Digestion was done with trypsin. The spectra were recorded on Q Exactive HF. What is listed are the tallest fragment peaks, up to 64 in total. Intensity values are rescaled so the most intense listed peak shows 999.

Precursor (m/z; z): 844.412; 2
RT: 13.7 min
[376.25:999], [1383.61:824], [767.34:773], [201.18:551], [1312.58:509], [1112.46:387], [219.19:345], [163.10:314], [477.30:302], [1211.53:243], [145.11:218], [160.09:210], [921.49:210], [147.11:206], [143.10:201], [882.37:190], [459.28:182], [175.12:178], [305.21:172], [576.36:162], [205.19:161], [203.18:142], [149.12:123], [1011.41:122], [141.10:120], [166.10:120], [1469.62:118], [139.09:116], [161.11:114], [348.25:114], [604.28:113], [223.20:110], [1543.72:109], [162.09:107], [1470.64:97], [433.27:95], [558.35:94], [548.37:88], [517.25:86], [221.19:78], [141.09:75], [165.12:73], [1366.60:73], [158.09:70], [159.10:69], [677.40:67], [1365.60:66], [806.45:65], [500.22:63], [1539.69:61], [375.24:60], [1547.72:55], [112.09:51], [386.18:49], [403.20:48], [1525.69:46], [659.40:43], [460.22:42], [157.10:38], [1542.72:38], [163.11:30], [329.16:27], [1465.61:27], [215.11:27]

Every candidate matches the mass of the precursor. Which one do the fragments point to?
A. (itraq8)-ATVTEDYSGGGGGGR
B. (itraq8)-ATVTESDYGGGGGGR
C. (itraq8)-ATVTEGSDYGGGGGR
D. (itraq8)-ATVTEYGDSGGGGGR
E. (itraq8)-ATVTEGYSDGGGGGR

(itraq8)-ATVTEDYSGGGGGGR, option A.

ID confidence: 0.99
Peak labels:
112.09: imm R-NH3
158.09: y1-NH3
175.12: y1
215.11: y2-NH3
305.21: tag ion
329.16: y4-NH3
348.25: a1
376.25: b1
386.18: y5-NH3
403.20: y5
459.28: b2-H2O
460.22: y6
477.30: b2
500.22: y7-NH3
517.25: y7
548.37: a3
558.35: b3-H2O
576.36: b3
604.28: y8
659.40: b4-H2O
677.40: b4
767.34: y9
806.45: b5
882.37: y10
921.49: b6
1011.41: y11
1112.46: y12
1211.53: y13
1312.58: y14